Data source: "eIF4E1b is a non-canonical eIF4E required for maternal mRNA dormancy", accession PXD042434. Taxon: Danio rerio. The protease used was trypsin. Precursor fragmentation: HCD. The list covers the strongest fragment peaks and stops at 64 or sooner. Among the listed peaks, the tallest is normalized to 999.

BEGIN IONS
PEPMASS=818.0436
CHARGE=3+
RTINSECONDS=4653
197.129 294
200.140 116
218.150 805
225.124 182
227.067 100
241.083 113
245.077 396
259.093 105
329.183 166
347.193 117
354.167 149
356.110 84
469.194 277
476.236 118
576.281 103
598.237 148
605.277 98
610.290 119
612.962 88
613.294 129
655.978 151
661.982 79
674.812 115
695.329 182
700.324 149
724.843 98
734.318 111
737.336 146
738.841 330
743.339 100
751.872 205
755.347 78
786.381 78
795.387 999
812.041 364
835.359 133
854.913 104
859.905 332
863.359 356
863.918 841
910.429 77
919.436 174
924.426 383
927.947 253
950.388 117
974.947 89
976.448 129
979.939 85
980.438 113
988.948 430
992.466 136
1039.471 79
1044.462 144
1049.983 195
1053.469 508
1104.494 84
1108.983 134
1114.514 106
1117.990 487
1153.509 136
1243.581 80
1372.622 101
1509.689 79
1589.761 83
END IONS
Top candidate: [-17.0265]-QLEDEQHSLREQLEEEEEAK
Assignment confidence: very high, 99%
Next best: none in contention
Formula: C101H158N28O43
Precursor error: +2.1 ppm
Explained intensity: 89%
Bonds covered: 18 of 19
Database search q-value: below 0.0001
Organism: Danio rerio
Residues the ladder does not order: Q1-L2
Fragment assignments:
a2 197.129
y2-H2O 200.140
y2 218.150
b2 225.124
internal ED-H2O 227.067
internal EE-H2O 241.083
internal ED 245.077
internal EE 259.093
y3-H2O 329.183
y3 347.193
b3 354.167
b4 469.194
y4 476.236
b5 598.237
y5 605.277
b10++ 610.290
b11++ 674.812
y11++ 695.329
y17+++ 700.324
y6 734.318
b12++ 738.841
y18+++ 743.339
y12++ 751.872
b13-H2O++ 786.381
b13++ 795.387
prec-H2O+++ 812.041
a7 835.359
y14-H2O++ 854.913
b14++ 859.905
b7 863.359
y14++ 863.918
y15-NH3++ 919.436
b15++ 924.426
y15++ 927.947
b8 950.388
y8 976.448
b16-H2O++ 979.939
b16-NH3++ 980.438
b16++ 988.948
y16++ 992.466
b17-H2O++ 1044.462
y17++ 1049.983
b17++ 1053.469
b18-H2O++ 1108.983
y18++ 1114.514
b18++ 1117.990
b19++ 1153.509
y11-NH3 1372.622
b13 1589.761